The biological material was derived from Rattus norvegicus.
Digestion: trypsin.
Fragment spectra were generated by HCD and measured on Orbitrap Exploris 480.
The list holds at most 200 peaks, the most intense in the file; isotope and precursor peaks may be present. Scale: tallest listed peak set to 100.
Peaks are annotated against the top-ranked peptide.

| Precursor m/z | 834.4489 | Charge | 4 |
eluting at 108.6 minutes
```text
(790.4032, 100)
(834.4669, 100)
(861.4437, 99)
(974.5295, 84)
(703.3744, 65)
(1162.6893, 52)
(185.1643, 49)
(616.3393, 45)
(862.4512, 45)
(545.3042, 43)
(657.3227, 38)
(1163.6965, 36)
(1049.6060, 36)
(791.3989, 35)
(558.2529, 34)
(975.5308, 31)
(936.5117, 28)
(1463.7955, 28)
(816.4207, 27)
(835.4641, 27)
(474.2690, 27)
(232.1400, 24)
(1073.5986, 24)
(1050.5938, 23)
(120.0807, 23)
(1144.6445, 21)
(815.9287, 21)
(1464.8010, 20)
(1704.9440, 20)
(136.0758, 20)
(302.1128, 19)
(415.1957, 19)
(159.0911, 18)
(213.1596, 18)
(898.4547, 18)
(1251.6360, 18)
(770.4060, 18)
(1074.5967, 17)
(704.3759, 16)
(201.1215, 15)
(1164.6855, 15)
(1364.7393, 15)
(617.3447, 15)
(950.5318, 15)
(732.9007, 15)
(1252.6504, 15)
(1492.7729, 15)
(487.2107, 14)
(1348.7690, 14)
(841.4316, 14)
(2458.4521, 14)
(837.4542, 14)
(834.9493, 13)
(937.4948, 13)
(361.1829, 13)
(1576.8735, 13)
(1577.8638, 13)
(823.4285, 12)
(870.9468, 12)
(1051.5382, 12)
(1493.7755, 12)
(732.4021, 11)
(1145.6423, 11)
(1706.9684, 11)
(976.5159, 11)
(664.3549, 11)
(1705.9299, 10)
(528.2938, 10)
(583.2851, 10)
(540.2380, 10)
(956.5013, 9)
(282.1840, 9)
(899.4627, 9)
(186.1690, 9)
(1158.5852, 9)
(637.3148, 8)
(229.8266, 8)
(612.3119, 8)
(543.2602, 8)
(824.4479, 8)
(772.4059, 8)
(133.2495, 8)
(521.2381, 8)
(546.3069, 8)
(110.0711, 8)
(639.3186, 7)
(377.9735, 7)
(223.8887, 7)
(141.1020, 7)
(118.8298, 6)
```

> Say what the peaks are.
110.0711 [immonium H], 159.0911 [immonium W], 185.1643 [a2], 186.1690 [a2 isotope], 213.1596 [b2], 232.1400 [y2], 282.1840 [b3-18], 302.1128 [WD internal], 361.1829 [y3], 415.1957 [LWD internal], 474.2690 [y4], 528.2938 [y11-18^2+], 543.2602 [WDLQ internal], 545.3042 [y5], 546.3069 [y5 isotope], 558.2529 [PSSSQA internal], 616.3393 [y6], 617.3447 [y6 isotope], 703.3744 [y7], 704.3759 [y7 isotope], 732.4021 [b13^2+], 732.9007 [b13^2+ isotope], 772.4059 [y8-18], 790.4032 [y8], 815.9287 [y17^2+], 823.4285 [b8], 861.4437 [y9], 862.4512 [y9 isotope], 870.9468 [y18-18^2+], 936.5117 [b9], 956.5013 [y10-18], 974.5295 [y10], 975.5308 [y10 isotope], 1049.6060 [b10], 1073.5986 [y11], 1074.5967 [y11 isotope], 1144.6445 [y12], 1145.6423 [y12 isotope], 1162.6893 [b11], 1163.6965 [b11 isotope], 1348.7690 [b12], 1463.7955 [b13], 1464.8010 [b13 isotope], 1576.8735 [b14], 1577.8638 [b14 isotope], 1704.9440 [b15]

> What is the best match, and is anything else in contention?
  VISLADSHILLWDLQPSSSQAVLASSAALEGR: 0.99

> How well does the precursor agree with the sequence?
+2.9 ppm, based on a calculated m/z of 834.4465.

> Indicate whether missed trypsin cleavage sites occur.
No.

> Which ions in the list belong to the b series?
b2, b8, b9, b10, b11, b12, b13, b14 and b15.